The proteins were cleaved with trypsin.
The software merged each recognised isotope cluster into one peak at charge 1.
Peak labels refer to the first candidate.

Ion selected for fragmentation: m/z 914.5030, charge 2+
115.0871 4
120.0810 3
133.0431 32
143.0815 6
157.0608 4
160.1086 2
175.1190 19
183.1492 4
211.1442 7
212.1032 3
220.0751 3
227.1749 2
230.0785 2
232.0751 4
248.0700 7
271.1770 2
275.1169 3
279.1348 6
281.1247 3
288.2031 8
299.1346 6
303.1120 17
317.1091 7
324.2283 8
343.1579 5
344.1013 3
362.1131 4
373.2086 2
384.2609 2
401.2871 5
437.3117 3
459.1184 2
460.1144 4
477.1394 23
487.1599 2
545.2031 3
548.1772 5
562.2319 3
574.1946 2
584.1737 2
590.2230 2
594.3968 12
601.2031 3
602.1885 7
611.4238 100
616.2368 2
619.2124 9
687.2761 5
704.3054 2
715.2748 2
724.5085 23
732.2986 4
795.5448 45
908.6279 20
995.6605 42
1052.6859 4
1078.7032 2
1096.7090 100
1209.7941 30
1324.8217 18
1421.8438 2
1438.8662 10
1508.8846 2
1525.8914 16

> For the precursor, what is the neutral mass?
Take the m/z, subtract 1.00728, multiply what remains by 2, and you get 1826.991 Da.

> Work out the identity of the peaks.
1096.7090 -> y10; 611.4238 -> y5; 795.5448 -> y7; 995.6605 -> y9; 133.0431 -> immonium C(cam); 1209.7941 -> y11; 724.5085 -> y6; 477.1394 -> C(+57.02)SND internal; 908.6279 -> y8; 175.1190 -> y1; 1324.8217 -> y12; 303.1120 -> b3; 1525.8914 -> y14; 594.3968 -> y5-NH3; 1438.8662 -> y13; 619.2124 -> b6; 324.2283 -> IPL internal; 288.2031 -> y2; 602.1885 -> b6-NH3; 211.1442 -> IP internal; 248.0700 -> C(+57.02)S internal; 317.1091 -> SND internal; 143.0815 -> b2; 401.2871 -> y3; 362.1131 -> C(+57.02)SN internal; 115.0871 -> a2; 232.0751 -> AC(+57.02) internal; 732.2986 -> b7; 183.1492 -> IP-CO internal; 437.3117 -> IPLL internal; 275.1169 -> a3; 601.2031 -> b6-H2O; 344.1013 -> C(+57.02)SN-H2O internal; 220.0751 -> C(+57.02)S-CO internal; 384.2609 -> y3-NH3; 230.0785 -> ND internal; 1078.7032 -> y10-H2O; 373.2086 -> TSLA internal; 271.1770 -> y2-NH3; 227.1749 -> LL internal; 487.1599 -> b5-NH3; 704.3054 -> a7; 715.2748 -> b7-NH3; 1421.8438 -> y13-NH3

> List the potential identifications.
AAC(+57.02)SNDITSLAIPLLLR
Probability: 99%
Other candidates: none